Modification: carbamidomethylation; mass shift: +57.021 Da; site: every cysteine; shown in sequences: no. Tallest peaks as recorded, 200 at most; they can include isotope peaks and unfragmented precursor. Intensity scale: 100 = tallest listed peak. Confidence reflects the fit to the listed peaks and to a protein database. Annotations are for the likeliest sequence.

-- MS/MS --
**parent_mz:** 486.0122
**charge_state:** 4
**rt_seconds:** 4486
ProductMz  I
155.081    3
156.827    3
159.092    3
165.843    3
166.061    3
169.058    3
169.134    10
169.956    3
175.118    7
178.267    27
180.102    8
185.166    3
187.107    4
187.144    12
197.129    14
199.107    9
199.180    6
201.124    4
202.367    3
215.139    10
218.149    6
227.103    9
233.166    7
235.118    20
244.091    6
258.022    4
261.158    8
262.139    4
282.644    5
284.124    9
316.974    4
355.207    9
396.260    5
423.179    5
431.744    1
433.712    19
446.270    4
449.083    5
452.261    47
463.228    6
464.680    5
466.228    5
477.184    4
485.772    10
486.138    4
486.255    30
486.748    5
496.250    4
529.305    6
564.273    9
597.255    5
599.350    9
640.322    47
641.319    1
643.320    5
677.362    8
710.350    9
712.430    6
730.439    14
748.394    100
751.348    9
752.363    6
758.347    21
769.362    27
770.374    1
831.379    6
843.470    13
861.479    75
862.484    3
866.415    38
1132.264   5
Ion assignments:
ion	m/z
b7	748.394
b8	861.479
y4	452.261
y6	640.322
y8	866.415
y7	769.362
internal-PH	235.118
y8^2	433.712
b2	197.129
b8-18	843.470
internal-TL-28	187.144
internal-TL	215.139
a2	169.134
b5	564.273
y3	355.207
internal-PEG	284.124
internal-PE	227.103
internal-TP	199.107
y7-18	751.348
b6	677.362
b4	463.228
y2	218.149
b10-18^2	529.305
b5^2	282.644
internal-GMPH	423.179
y2-17	201.124
b8 13C	862.484
Proposed peptide: PVEHTLALITPEGMPHAK 99%
Modified residues: none; Elemental formula: C87H141N23O25S; Theoretical neutral mass: 1940.0190 Da; Error: +0.4 ppm; Backbone bonds with an ion: 12 of 17; Protein match: Nucleoside diphosphate kinase-like domain-containing protein (g.13080, A0A1B6FHX8); Measured neutral mass: 1940.020 Da

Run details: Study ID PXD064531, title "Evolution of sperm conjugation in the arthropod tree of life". Sample details: organism: Cuerna striata; material: spermatostyles (pooled from several males); extract: SDS-PAGE gel slice, in-gel tryptic digest; fraction: gel slice 3. Digestion of the proteins employed trypsin. The mass spectrometer used for acquisition was Orbitrap Fusion Lumos.